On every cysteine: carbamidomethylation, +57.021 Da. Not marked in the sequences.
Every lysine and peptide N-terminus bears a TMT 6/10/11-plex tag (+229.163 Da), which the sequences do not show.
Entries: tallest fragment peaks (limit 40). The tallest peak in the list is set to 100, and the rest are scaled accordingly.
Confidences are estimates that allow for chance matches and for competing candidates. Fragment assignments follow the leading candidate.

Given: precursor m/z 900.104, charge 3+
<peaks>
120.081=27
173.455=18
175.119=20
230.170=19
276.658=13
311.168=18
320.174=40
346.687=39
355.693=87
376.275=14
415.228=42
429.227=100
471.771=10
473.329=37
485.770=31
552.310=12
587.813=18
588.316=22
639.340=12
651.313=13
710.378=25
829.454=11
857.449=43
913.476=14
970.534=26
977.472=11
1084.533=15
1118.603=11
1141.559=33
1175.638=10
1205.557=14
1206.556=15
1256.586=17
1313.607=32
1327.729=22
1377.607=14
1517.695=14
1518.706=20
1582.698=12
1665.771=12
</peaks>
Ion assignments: {"175.119": "y1 +R", "651.313": "y5", "977.472": "y8 +PTQ", "1205.557": "y12", "1377.607": "y14 +GD", "552.310": "b3 +ANH", "276.658": "b3^2+", "639.340": "b4 +S", "320.174": "b4^2+", "710.378": "b5 +A", "355.693": "b5^2+", "857.449": "b6 +F", "429.227": "b6^2+", "970.534": "b7 +L", "485.770": "b7^2+", "587.813": "b9^2+ +FG", "913.476": "y8-64", "1084.533": "y11-64", "1141.559": "y12-64", "1256.586": "y13-64", "1313.607": "y14-64", "1517.695": "y16-64", "311.168": "b4-18^2+", "346.687": "b5-18^2+", "829.454": "a6", "120.081": "imm F", "230.170": "cleaved tag", "588.316": "b9^2+ iso1", "1206.556": "y12 iso1", "1518.706": "y16-64 iso1"}
Shortlist:
1) ANHSAFLFGFGDGGGGPTQTM(ox)LDR	0.90
Theoretical neutral mass: 2697.2808 Da | Explained intensity: 80% | Backbone bonds with an ion: 11 of 23 | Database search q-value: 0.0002 | Protein match: Alpha-mannosidase 2C1 (MAN2C1, Q9NTJ4) | Species: Homo sapiens | Order not fixed by the main ion series: A1-H3, F8-G9, G11-D12, P17-Q19, T20-D23

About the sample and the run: The sample originates from Homo sapiens. Experimental condition: material: sperm from semen; clinical group: normal. Enzymatic digestion was performed using trypsin. Spectra were acquired by HCD fragmentation; the instrument was Orbitrap Fusion.